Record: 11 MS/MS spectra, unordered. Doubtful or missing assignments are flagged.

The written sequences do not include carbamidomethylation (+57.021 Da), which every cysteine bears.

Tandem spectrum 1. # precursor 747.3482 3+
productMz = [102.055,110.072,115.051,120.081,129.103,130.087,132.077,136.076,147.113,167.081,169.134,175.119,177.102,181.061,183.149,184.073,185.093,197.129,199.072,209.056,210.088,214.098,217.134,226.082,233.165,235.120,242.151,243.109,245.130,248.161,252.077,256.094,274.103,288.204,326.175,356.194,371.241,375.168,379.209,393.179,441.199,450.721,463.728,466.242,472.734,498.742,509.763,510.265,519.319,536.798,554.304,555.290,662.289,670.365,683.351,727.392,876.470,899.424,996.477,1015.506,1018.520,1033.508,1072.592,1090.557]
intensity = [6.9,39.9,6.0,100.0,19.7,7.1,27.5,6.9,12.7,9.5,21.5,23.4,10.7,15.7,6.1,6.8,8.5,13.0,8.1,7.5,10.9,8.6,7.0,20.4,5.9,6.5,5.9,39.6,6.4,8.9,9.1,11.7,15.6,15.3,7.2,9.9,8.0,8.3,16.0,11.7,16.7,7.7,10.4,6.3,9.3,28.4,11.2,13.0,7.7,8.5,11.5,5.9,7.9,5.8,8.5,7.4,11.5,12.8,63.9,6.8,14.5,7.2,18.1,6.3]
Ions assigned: y1 175.119 | y2 288.204 | y4 554.304 | y5 683.351 | y7 899.424 | y8 996.477 | y8++ 498.742 | y9++ 555.290 | b2 242.151 | b3 379.209 | b11-H3PO4 1033.508 | E immonium 102.055 | H immonium 110.072
Possible peptides:
1. LQHPSAASTS[Phospho]ALPSEEHELR | 30%
2. LQHPS[Phospho]AASTSALPSEEHELR | 25%
3. LQHPSAAS[Phospho]TSALPSEEHELR | 20%
4. LQHPSAAST[Phospho]SALPSEEHELR | 15%
Taxon: Neurospora crassa

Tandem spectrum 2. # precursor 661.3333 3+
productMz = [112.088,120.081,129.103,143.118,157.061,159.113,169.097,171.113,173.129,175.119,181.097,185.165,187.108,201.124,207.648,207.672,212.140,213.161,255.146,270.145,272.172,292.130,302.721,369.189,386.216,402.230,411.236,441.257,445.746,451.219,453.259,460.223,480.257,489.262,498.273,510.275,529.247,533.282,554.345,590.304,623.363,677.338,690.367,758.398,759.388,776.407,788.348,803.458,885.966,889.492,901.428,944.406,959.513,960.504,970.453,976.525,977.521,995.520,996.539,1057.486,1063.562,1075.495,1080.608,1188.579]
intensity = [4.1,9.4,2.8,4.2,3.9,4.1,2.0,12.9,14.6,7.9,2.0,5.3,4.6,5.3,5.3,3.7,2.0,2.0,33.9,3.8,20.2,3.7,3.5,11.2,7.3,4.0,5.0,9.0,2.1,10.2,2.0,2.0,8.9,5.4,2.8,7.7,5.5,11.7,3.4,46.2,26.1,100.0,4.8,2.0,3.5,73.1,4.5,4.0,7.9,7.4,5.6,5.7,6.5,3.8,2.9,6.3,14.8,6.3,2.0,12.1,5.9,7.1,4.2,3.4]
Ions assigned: y1 175.119 | y2 272.172 | y3 386.216 | y4 533.282 | y5 590.304 | y6 677.338 | y7 776.407 | y8 889.492 | y9 976.525 | y10 1063.562 | b2 171.113 | b5 441.257 | b6 554.345 | b9++ 460.223 | y2-NH3 255.146 | y3-NH3 369.189 | y7-H2O 758.398 | y7-NH3 759.388 | y9-NH3++ 480.257 | y18-H3PO4++ 885.966 | b7-H3PO4 623.363 | b9-H2O 901.428 | b9-H3PO4++ 411.236 | b9-H2O++ 451.219 | b11-H3PO4 995.520 | b11-H2O 1075.495 | b11-H3PO4++ 498.273 | b12-H2O 1188.579 | a2 143.118 | int(VS-CO) 159.113 | int(VS-H2O) 169.097 | int(SI-CO) 173.129 | int(IV-CO) 185.165 | int(VS) 187.108 | int(SI) 201.124 | int(IV) 213.161 | int(SGF) 292.130 | R-NH3 immonium 112.088 | F immonium 120.081
Possible peptides:
1. LGGGRIS[Phospho]PTSSIVSGFNPR | 98%
Precursor mass error: -0.1 ppm
Taxon: Neurospora crassa

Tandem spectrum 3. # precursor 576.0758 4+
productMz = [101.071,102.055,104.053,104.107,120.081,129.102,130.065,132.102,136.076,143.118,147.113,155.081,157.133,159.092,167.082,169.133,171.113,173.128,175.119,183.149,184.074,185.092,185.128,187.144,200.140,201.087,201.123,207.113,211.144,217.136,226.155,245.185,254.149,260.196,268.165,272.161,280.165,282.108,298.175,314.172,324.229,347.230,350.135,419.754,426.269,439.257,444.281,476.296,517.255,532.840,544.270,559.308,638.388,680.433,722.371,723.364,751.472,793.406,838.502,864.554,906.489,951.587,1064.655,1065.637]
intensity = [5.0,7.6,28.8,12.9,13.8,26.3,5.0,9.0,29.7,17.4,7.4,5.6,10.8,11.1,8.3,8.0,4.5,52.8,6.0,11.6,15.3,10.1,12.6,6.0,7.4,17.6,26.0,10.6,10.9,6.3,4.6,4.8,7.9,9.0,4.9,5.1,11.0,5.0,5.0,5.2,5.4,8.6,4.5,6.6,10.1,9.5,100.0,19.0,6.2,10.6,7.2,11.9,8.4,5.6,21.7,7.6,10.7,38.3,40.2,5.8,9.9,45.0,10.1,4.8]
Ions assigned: y1 147.113 | y2 260.196 | y3 347.230 | y4 444.281 | y5 559.308 | y6 722.371 | y7 793.406 | y8 906.489 | b2 201.123 | b3 272.161 | b8 838.502 | b8++ 419.754 | b9 951.587 | b9++ 476.296 | b10++ 532.840 | y1-H2O 129.102 | y4-H2O 426.269 | b3-H2O 254.149 | a2 173.128 | int(VA-CO) 143.118 | int(LA-CO) 157.133 | int(PS-H2O) 167.082 | int(VA) 171.113 | int(PI-CO) 183.149 | int(PS) 185.092 | int(LA) 185.128 | int(AK) 200.140 | int(AE) 201.087 | int(PI) 211.144 | int(KP) 226.155 | int(PSL-H2O) 280.165 | int(PSL) 298.175 | int(LAE) 314.172 | int(PIL) 324.229 | int(AYD) 350.135 | int(PILD) 439.257 | E immonium 102.055 | M immonium 104.053 | Y immonium 136.076
Possible peptides:
1. TVAKPILDILAEMIAYDPSLK | 99%
Precursor mass error: +1.7 ppm
Taxon: Neurospora crassa

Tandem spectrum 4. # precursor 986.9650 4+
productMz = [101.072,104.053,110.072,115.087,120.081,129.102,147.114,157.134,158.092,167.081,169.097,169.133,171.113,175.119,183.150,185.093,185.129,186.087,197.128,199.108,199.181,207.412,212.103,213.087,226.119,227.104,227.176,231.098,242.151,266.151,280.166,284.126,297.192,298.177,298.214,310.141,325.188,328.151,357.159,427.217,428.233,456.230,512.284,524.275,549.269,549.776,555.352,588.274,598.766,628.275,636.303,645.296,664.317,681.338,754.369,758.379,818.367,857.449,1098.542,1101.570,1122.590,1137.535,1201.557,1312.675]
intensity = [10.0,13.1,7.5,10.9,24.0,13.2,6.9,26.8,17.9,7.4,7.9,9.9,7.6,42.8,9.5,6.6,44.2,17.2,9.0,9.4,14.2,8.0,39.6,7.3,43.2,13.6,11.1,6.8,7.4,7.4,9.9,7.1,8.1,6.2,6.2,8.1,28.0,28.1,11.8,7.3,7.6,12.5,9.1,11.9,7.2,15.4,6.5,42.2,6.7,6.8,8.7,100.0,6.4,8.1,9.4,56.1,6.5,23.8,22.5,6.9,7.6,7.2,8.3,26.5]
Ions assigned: y1 175.119 | y5 588.274 | y6 645.296 | y7 758.379 | y8 857.449 | y10 1101.570 | y12 1312.675 | b2 185.129 | b3 298.214 | y1-NH3 158.092 | y6-NH3 628.275 | a2 157.134 | int(SP-H2O) 167.081 | int(PV-CO) 169.133 | int(LG) 171.113 | int(SP) 185.093 | int(PV) 197.128 | int(TP) 199.108 | int(II-CO) 199.181 | int(PN) 212.103 | int(PD) 213.087 | int(PQ) 226.119 | int(PE) 227.104 | int(II) 227.176 | int(TE) 231.098 | int(PVT-H2O) 280.166 | int(PDA) 284.126 | int(PVT) 298.177 | int(PNI) 325.188 | int(PQM) 357.159 | int(PVTE) 427.217 | int(MPNI) 456.230 | int(PQMPNI) 681.338 | Q immonium 101.072 | M immonium 104.053 | F immonium 120.081
Possible peptides:
1. AIIPET[Phospho]PVTEFEDTPVSPDASPQMPNIMVLGPSNDR | 40%
2. AIIPETPVTEFEDTPVS[Phospho]PDASPQMPNIMVLGPSNDR | 20%
3. AIIPETPVTEFEDTPVSPDAS[Phospho]PQMPNIMVLGPSNDR | 15%
4. AIIPETPVTEFEDT[Phospho]PVSPDASPQMPNIMVLGPSNDR | 10%
5. something else | 15%
Taxon: Neurospora crassa

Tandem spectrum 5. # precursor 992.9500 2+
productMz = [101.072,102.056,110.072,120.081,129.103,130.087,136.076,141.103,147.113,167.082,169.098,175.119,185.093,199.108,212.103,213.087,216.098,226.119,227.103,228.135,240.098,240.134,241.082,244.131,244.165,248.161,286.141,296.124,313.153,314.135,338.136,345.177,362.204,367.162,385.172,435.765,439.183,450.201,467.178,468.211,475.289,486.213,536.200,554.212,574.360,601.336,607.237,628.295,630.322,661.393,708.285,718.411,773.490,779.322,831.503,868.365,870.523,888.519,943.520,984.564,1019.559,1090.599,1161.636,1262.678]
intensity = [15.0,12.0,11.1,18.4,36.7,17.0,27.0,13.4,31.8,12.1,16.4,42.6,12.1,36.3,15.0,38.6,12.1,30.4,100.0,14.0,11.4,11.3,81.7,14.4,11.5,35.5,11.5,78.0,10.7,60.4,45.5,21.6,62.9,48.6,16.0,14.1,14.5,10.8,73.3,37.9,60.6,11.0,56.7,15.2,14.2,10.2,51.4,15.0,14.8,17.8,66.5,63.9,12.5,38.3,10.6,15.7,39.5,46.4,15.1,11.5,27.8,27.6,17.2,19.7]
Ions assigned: y1 147.113 | y2 248.161 | y3 362.204 | y4 475.289 | y5 574.360 | y6 661.393 | y7 718.411 | y8 831.503 | y9 888.519 | y10 1019.559 | y11 1090.599 | y12 1161.636 | y13 1262.678 | y1-H2O 129.103 | y1-NH3 130.087 | y3-NH3 345.177 | b2-H3PO4 241.082 | b3-H3PO4 338.136 | b4-H3PO4 467.178 | b5-H3PO4 554.212 | b9-H3PO4 868.365 | int(ATA-H2O) 226.119 | int(GIG) 228.135 | int(ATA) 244.131 | int(PES-H2O) 296.124 | int(PES) 314.135 | int(PESA) 385.172 | E immonium 102.056
Possible peptides:
1. [Acetyl]-S[Phospho]EPESATAAMGIGSVLNTK | 98%
Precursor mass error: -0.3 ppm
Taxon: Neurospora crassa

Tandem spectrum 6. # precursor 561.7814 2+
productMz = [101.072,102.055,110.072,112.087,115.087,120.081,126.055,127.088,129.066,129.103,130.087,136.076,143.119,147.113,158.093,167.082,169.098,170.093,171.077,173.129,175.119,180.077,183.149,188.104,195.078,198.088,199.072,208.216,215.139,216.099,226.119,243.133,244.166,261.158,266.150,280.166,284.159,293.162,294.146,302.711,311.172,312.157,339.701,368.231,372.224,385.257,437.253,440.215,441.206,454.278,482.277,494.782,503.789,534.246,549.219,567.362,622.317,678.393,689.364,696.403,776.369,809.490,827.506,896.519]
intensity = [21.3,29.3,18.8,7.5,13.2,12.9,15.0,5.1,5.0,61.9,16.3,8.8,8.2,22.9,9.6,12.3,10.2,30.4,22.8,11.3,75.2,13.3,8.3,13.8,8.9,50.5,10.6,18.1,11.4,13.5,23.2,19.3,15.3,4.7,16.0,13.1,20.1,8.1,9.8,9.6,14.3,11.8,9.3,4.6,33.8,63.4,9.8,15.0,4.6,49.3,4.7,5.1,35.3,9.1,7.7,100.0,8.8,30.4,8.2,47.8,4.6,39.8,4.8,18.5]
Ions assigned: y1 175.119 | y3 385.257 | b2 216.099 | y1-NH3 158.093 | y3-NH3 368.231 | y4-H3PO4 454.278 | y4-H2O 534.246 | y5-H3PO4 567.362 | y6-H3PO4 696.403 | y6-H2O 776.369 | y7-H3PO4 809.490 | y8-H3PO4 896.519 | b2-H2O 198.088 | b2-NH3 199.072 | b3-H2O 311.172 | b3-NH3 312.157 | b4-H2O 440.215 | b4-NH3 441.206 | a1 101.072 | a2 188.104 | int(LE-CO) 215.139 | int(LE) 243.133 | E immonium 102.055 | R-NH3 immonium 112.087
Possible peptides:
1. QSLELS[Phospho]PIR | 99%
Precursor mass error: +0.1 ppm
Taxon: Neurospora crassa

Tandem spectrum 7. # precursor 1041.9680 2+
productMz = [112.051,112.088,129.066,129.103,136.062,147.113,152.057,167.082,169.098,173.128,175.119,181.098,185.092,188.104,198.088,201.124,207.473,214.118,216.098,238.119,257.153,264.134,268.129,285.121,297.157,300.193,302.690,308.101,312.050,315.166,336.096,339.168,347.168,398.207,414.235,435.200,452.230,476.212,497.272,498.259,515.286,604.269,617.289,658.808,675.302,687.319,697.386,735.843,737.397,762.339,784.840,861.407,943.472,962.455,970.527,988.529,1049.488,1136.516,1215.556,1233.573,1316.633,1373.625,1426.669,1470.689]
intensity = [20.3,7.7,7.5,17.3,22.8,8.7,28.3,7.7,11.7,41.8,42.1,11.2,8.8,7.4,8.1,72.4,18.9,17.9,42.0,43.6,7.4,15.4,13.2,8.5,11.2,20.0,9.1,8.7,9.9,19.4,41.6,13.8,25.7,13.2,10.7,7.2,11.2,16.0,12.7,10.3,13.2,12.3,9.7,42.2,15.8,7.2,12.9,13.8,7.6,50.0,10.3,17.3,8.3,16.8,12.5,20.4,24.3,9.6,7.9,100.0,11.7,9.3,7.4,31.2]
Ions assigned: y1 175.119 | y3 347.168 | y4 476.212 | y5 604.269 | y6 675.302 | y7 762.339 | y8 861.407 | y9 962.455 | y10 1049.488 | y11 1136.516 | y12 1233.573 | y12++ 617.289 | y15++ 784.840 | b2 201.124 | b3 300.193 | b4 414.235 | b5 515.286 | y12-H2O 1215.556 | y13-H3PO4++ 658.808 | y14-H3PO4 1373.625 | y14-H3PO4++ 687.319 | y15-H3PO4 1470.689 | y15-H3PO4++ 735.843 | b5-H2O 497.272 | b5-NH3 498.259 | a2 173.128 | int(PS-H2O) 167.082 | int(PS) 185.092 | int(NT-CO) 188.104 | int(NT-H2O) 198.088 | int(VN) 214.118 | int(NT) 216.098 | int(VNT-H2O) 297.157 | int(VNT) 315.166 | int(PGT[Phospho]) 336.096 | R-NH3 immonium 112.088
Possible peptides:
1. SLVNTPGT[Phospho]PSSTVSAQEGDR | 99%
Precursor mass error: -2.5 ppm
Taxon: Neurospora crassa

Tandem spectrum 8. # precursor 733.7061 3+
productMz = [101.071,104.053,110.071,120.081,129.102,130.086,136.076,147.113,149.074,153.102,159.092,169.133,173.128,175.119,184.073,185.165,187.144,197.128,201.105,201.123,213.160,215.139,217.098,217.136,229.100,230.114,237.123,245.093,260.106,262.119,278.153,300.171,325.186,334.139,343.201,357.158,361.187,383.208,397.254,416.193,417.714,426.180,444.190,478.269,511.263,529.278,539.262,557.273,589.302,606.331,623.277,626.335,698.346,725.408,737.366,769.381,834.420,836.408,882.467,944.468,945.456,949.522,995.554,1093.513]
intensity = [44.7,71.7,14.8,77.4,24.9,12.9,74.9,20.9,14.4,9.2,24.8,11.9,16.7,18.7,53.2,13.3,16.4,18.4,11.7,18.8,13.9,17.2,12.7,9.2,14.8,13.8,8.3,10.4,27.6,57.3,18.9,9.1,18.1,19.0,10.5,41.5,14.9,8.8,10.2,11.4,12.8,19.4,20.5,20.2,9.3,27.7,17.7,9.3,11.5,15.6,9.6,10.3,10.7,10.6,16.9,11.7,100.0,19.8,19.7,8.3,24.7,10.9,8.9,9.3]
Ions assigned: y1 147.113 | y2 278.153 | y4 478.269 | y5 606.331 | y6 737.366 | y7 834.420 | y7++ 417.714 | y9 1093.513 | b2 215.139 | b3 343.201 | b4 529.278 | y1-H2O 129.102 | y1-NH3 130.086 | y5-NH3 589.302 | y8-H2O 944.468 | y8-NH3 945.456 | b2-H2O 197.128 | b3-H2O 325.186 | b4-H2O 511.263 | a2 187.144 | int(SL-CO) 173.128 | int(PM-CO) 201.105 | int(SL) 201.123 | int(PM) 229.100 | int(TQ) 230.114 | int(MQ) 260.106 | int(WL) 300.171 | int(MQP) 357.158 | int(TQW) 416.193 | int(PMQS) 444.190 | int(PMQSI) 557.273 | Q immonium 101.071 | M immonium 104.053 | Y immonium 136.076 | W immonium 159.092
Possible peptides:
1. LTQWLTYSLMQPMQSIMK | 99%
Precursor mass error: +1.2 ppm
Taxon: Neurospora crassa

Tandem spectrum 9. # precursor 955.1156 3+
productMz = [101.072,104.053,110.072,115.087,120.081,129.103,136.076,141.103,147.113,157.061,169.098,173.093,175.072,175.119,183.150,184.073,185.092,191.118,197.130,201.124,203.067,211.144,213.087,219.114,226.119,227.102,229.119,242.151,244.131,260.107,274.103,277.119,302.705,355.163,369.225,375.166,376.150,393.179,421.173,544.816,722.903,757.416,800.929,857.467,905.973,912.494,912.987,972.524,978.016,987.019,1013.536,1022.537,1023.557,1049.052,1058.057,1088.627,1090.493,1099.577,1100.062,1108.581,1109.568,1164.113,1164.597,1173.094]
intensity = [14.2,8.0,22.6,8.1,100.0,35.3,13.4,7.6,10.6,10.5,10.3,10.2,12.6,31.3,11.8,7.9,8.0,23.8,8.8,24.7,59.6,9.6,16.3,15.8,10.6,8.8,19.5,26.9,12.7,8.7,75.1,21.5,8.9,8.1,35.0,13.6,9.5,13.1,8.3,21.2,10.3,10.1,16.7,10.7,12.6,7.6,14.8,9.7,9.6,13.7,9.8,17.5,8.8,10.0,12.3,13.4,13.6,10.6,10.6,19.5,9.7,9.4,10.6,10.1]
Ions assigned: y1 175.119 | y3 369.225 | y9 1088.627 | y9++ 544.816 | y12++ 722.903 | b2 203.067 | b3 274.103 | b4 421.173 | y8-NH3 972.524 | y13-H3PO4++ 757.416 | y14-H3PO4++ 800.929 | y15-H3PO4++ 857.467 | y17-H3PO4++ 987.019 | y18-H3PO4++ 1022.537 | y19-H3PO4++ 1058.057 | y20-H3PO4++ 1108.581 | y21-H3PO4++ 1173.094 | a2 175.072 | a4 393.179 | int(TA) 173.093 | int(AF-CO) 191.118 | int(LS) 201.124 | int(AF) 219.114 | int(TAA-H2O) 226.119 | int(QL) 242.151 | int(TAA) 244.131 | int(MQ) 260.107 | int(FE) 277.119 | Q immonium 101.072 | M immonium 104.053 | F immonium 120.081 | Y immonium 136.076
Possible peptides:
1. SDAFETAAMQLSS[Phospho]LQDVSYLTRPPR | 90%
2. SDAFETAAMQLS[Phospho]SLQDVSYLTRPPR | 10%
Precursor mass error: -0.3 ppm
Taxon: Neurospora crassa

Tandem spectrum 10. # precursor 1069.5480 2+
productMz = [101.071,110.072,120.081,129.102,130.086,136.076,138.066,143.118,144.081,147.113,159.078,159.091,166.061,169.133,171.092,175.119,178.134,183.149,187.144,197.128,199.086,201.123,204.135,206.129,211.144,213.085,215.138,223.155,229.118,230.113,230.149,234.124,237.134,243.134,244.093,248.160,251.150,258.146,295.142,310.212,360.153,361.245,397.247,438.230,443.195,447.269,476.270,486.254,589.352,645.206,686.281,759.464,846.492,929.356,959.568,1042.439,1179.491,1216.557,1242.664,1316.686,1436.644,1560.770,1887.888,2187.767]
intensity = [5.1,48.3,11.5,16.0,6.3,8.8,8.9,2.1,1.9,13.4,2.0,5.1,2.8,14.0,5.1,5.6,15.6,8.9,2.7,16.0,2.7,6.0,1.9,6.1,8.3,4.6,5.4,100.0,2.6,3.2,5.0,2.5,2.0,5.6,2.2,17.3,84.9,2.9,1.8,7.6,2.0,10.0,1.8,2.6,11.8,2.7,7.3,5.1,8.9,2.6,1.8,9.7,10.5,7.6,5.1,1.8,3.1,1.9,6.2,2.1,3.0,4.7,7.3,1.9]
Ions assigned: y1 147.113 | y2 248.160 | y3 361.245 | y4 476.270 | y5 589.352 | y7 759.464 | y8 846.492 | y9 959.568 | y12 1316.686 | y14 1560.770 | b2 251.150 | b4 447.269 | b10 1179.491 | b13 1436.644 | y1-H2O 129.102 | y1-NH3 130.086 | y2-H2O 230.149 | a2 223.155 | int(PV-CO) 169.133 | int(LP-CO) 183.149 | int(IT-CO) 187.144 | int(PV) 197.128 | int(IS) 201.123 | int(LP) 211.144 | int(IT) 215.138 | int(DI) 229.118 | int(EN) 244.093 | int(ISG) 258.146 | int(LPV) 310.212 | int(PVMD) 443.195 | int(PVMDEN) 686.281 | Q immonium 101.071 | H immonium 110.072
Possible peptides:
1. HLPVMDENQDISGILDITK | 99%
Precursor mass error: +4.2 ppm
Taxon: Neurospora crassa

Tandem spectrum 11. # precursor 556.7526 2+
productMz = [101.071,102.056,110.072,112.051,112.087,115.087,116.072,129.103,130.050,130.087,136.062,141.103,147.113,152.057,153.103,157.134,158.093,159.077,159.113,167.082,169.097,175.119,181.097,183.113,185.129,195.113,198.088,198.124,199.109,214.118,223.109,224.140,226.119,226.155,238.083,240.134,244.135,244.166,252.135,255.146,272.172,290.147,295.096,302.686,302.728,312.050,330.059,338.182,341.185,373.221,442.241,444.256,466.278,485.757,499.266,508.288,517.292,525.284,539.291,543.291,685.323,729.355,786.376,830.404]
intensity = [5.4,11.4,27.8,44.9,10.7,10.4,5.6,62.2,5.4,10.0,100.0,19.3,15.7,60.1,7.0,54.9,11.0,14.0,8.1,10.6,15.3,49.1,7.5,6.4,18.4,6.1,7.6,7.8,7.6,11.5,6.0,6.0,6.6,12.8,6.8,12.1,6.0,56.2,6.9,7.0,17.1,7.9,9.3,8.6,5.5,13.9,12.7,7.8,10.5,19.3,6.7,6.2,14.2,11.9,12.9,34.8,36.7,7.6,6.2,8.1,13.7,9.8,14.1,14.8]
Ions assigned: y1 175.119 | y3 373.221 | b2 185.129 | y1-NH3 158.093 | y4-H3PO4 442.241 | y5-H3PO4 543.291 | y7-H3PO4 729.355 | y8-H3PO4 830.404 | a2 157.134 | E immonium 102.056 | R-NH3 immonium 112.087
Possible peptides:
1. ALTGETS[Phospho]PTR | 95%
Precursor mass error: -0.4 ppm
Taxon: Neurospora crassa

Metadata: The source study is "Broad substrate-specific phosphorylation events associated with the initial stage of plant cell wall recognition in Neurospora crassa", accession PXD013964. This one is from Neurospora crassa. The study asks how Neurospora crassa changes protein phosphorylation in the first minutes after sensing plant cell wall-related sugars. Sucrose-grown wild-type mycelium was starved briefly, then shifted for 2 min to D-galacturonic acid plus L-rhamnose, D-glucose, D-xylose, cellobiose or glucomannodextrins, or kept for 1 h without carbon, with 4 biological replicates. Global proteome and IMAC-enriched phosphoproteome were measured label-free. The digesting enzyme was trypsin. Spectrometer: Q Exactive.